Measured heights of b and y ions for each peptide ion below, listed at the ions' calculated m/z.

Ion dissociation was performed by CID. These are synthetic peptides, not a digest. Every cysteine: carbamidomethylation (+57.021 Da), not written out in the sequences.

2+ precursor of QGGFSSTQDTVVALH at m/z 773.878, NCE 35
• 1418.6910	2 y_14
• 1391.6802	20 b_14
• 1361.6696	10 y_13
• 1304.6481	13 y_12
• 1278.5961	8 b_13
• 1207.5590	18 b_12
• 1157.5797	99 y_11
• 1108.4906	13 b_11
• 1070.5476	100 y_10
• 1009.4221	4 b_10
• 983.5156	96 y_9
• 908.3745	20 b_9
• 882.4680	62 y_8
• 793.3475	4 b_8
• 754.4094	68 y_7
• 709.8492	9 y_14^2
• 681.3384	10 y_13^2
• 665.2889	7 b_7
• 652.8277	6 y_12^2
• 639.3824	45 y_6
• 579.2935	7 y_11^2
• 564.2413	5 b_6
• 538.3348	26 y_5
• 535.7775	2 y_10^2
• 492.2614	6 y_9^2
• 477.2092	8 b_5
• 441.7376	4 y_8^2
• 439.2664	64 y_4
• 390.1772	11 b_4
• 377.7083	7 y_7^2
• 340.1979	64 y_3
• 269.1608	17 y_2
• 243.1088	4 b_3

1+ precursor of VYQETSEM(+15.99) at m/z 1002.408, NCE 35
• 903.3400	5 y_7
• 837.3625	100 b_7
• 740.2767	51 y_6
• 708.3199	34 b_6
• 621.2878	41 b_5
• 612.2181	18 y_5
• 520.2402	14 b_4
• 483.1755	35 y_4
• 391.1976	7 b_3
• 382.1279	7 y_3
• 295.0958	1 y_2

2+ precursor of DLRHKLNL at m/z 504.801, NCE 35
• 780.4839	2 y_6
• 763.4573	13 b_6
• 650.3733	13 b_5
• 624.3828	4 y_5
• 522.2783	5 b_4
• 487.3239	16 y_4
• 447.2876	100 y_7^2
• 439.2538	33 b_7^2
• 390.7456	10 y_6^2
• 385.2194	5 b_3
• 382.2323	14 b_6^2
• 359.2289	3 y_3
• 325.6903	4 b_5^2
• 246.1448	7 y_2
• 229.1183	5 b_2

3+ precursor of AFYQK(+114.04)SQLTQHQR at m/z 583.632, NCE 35
• 1080.5472	1 b_8
• 997.5174	1 y_8
• 967.4632	1 b_7
• 839.4046	3 b_6
• 787.8892	1 b_12^2
• 782.4268	5 y_6
• 765.8922	100 y_11^2
• 752.3726	7 b_5
• 723.8599	3 b_11^2
• 684.3605	33 y_10^2
• 669.3427	12 y_5
• 620.3312	29 y_9^2
• 568.2950	10 y_4
• 540.7773	2 b_8^2
• 510.2347	4 b_4
• 499.2623	27 y_8^2
• 455.7463	3 y_7^2
• 440.2365	10 y_3
• 391.7170	3 y_6^2
• 382.1761	4 b_3
• 335.1750	4 y_5^2
• 303.1775	5 y_2
• 220.6219	1 y_3^2
• 219.1128	11 b_2

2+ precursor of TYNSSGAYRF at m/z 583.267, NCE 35
• 1000.4483	7 b_9
• 901.4163	100 y_8
• 844.3472	3 b_8
• 787.3734	33 y_7
• 700.3413	32 y_6
• 681.2839	4 b_7
• 613.3093	45 y_5
• 610.2467	1 b_6
• 556.2878	15 y_4
• 553.2253	9 b_5
• 532.7434	6 y_9^2
• 500.7278	28 b_9^2
• 485.2507	20 y_3
• 466.1932	12 b_4
• 451.2118	7 y_8^2
• 379.1612	7 b_3
• 350.6743	2 y_6^2
• 322.1874	16 y_2
• 265.1183	34 b_2

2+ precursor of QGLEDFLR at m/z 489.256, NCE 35
• 679.3409	45 y_5
• 550.2984	100 y_4
• 435.2714	73 y_3
• 396.7162	18 y_6^2
• 299.1714	9 b_3
• 288.2030	45 y_2
• 175.1190	36 y_1

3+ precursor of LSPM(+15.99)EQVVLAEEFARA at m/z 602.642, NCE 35
• 1013.5336	14 b_9
• 906.4680	14 y_8
• 900.4495	36 b_8
• 858.9349	100 b_15^2
• 803.4007	14 y_14^2
• 801.3811	43 b_7
• 793.3839	29 y_7
• 722.3468	21 y_6
• 702.3127	14 b_6
• 681.3566	7 y_12^2
• 593.3042	79 y_5
• 574.2542	86 b_5
• 552.8060	21 y_10^2
• 503.2718	29 y_9^2
• 464.2616	29 y_4
• 453.7376	14 y_8^2
• 445.2115	7 b_4
• 397.1956	14 y_7^2
• 317.1932	14 y_3
• 246.1561	29 y_2

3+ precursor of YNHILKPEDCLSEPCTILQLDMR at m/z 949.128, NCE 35
• 1599.7472	27 b_13
• 1470.7046	6 b_12
• 1462.7029	11 y_12
• 1383.6726	6 b_11
• 1375.6708	11 y_11
• 1341.6560	2 y_22^2
• 1336.1318	6 b_22^2
• 1284.6345	5 y_21^2
• 1270.5885	24 b_10
• 1246.6283	100 y_10
• 1216.1051	10 y_20^2
• 1213.0981	16 b_20^2
• 1159.5631	19 y_19^2
• 1156.5562	16 b_19^2
• 1149.5754	9 y_9
• 1110.5579	5 b_9
• 1103.0211	10 y_18^2
• 1092.5269	17 b_18^2
• 1038.9736	11 y_17^2
• 1035.9847	26 b_17^2
• 995.5309	7 b_8
• 990.4472	9 y_16^2
• 989.5448	16 y_8
• 979.4427	9 b_16^2
• 928.9189	8 b_15^2
• 925.9259	6 y_15^2
• 888.4971	14 y_7
• 868.4124	7 y_14^2
• 866.4883	8 b_7
• 848.9036	11 b_14^2
• 800.3772	84 b_13^2
• 788.3971	4 y_13^2
• 775.4131	43 y_6
• 769.4355	13 b_6
• 735.8559	8 b_12^2
• 731.8550	2 y_12^2
• 692.3399	15 b_11^2
• 688.3391	3 y_11^2
• 662.3290	26 y_5
• 641.3406	25 b_5
• 635.7979	3 b_10^2
• 623.8177	61 y_10^2
• 555.7825	2 b_9^2
• 534.2704	10 y_4
• 528.2565	13 b_4
• 498.2691	1 b_8^2
• 444.7522	21 y_7^2
• 421.1864	7 y_3
• 415.1725	8 b_3
• 385.2214	1 b_6^2
• 306.1594	15 y_2